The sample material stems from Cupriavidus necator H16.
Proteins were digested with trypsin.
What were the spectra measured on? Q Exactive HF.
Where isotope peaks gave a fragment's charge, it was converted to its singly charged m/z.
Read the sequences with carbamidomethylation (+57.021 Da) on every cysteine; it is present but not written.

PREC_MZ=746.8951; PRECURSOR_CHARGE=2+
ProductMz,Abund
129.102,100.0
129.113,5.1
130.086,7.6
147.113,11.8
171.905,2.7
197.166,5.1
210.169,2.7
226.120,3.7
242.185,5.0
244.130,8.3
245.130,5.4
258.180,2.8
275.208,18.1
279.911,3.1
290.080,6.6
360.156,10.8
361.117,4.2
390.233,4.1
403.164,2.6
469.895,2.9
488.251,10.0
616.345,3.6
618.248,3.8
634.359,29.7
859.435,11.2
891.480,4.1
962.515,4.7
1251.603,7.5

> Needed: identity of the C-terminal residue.
Lysine, i.e. K.

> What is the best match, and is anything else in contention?
KICEATGVPFDKK (99%)

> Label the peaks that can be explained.
129.102 [y_1-H2O], 634.359 [y_5], 275.208 [y_2], 147.113 [y_1], 859.435 [b_8], 360.156 [internal PFD], 488.251 [internal PFDK], 130.086 [y_1-NH3], 1251.603 [y_11], 242.185 [b_2], 962.515 [y_9], 361.117 [internal CEA], 390.233 [y_3], 891.480 [y_8], 616.345 [y_5-H2O], 258.180 [y_2-NH3], 403.164 [internal ICE]